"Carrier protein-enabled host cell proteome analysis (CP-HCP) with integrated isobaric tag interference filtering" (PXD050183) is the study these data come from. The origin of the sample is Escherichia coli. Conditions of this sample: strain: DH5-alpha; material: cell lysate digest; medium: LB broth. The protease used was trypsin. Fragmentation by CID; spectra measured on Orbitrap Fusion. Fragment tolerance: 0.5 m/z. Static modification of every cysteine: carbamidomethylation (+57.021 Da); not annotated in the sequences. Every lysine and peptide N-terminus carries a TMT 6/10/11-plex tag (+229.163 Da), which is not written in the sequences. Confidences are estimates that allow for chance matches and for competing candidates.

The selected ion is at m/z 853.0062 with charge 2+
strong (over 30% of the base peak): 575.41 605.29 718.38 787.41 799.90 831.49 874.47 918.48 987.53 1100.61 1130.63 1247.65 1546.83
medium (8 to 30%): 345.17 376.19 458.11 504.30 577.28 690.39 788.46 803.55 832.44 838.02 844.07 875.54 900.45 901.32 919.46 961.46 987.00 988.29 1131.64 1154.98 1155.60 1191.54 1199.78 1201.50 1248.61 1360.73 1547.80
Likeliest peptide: DIFLLSPDAGAK (confidence 90%)
Backbone bonds with an ion: 10 of 11; Precursor neutral mass: 1703.998 Da; Residues whose order the peaks leave open: G10-A11
Interpreted peaks: b(1) at 345.17, y(1) at 376.19, b(2) at 458.11, y(3) at 504.30, y(4) at 575.41, a(3) at 577.28, b(3) at 605.29, y(5) at 690.39, b(4) at 718.38, y(6) at 787.41, y(6) 13C at 788.46, a(5) at 803.55, b(5) at 831.49, b(5) 13C at 832.44, parent-18^2 at 844.07, y(7) at 874.47, y(7) 13C at 875.54, b(6)-18 at 900.45, b(6) at 918.48, b(6) 13C at 919.46, y(8) at 987.53, y(9) at 1100.61, b(8) at 1130.63, b(8) 13C at 1131.64, b(9) at 1201.50, y(10) at 1247.65, y(10) 13C at 1248.61, y(11) at 1360.73